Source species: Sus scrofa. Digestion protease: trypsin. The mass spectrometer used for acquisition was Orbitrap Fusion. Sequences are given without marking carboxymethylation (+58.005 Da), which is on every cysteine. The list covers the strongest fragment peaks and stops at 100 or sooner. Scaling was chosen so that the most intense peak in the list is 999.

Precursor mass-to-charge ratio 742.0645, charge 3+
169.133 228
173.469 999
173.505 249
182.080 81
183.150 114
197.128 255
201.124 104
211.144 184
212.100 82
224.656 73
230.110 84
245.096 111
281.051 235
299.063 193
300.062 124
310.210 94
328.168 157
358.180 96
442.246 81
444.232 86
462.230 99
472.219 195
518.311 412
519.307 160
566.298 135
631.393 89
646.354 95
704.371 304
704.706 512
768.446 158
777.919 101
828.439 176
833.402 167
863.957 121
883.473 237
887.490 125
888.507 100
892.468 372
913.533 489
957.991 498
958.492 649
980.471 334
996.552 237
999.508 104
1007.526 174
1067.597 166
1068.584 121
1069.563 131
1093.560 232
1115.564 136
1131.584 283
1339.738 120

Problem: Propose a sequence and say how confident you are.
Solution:
1. IPVMGATSEGATILDHLPFVR (very high)

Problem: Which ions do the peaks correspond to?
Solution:
* 183.150 = a2
* 211.144 = b2
* 310.210 = b3
* 328.168 = int PVM
* 442.246 = y7++
* 518.311 = y4
* 631.393 = y5
* 704.371 = y20+++
* 704.706 = y20+++ iso1
* 768.446 = y6
* 777.919 = y14++
* 828.439 = y15++
* 863.957 = y16++
* 883.473 = y7
* 892.468 = y17++
* 957.991 = y18++
* 958.492 = y18++ iso1
* 996.552 = y8
* 1007.526 = y19++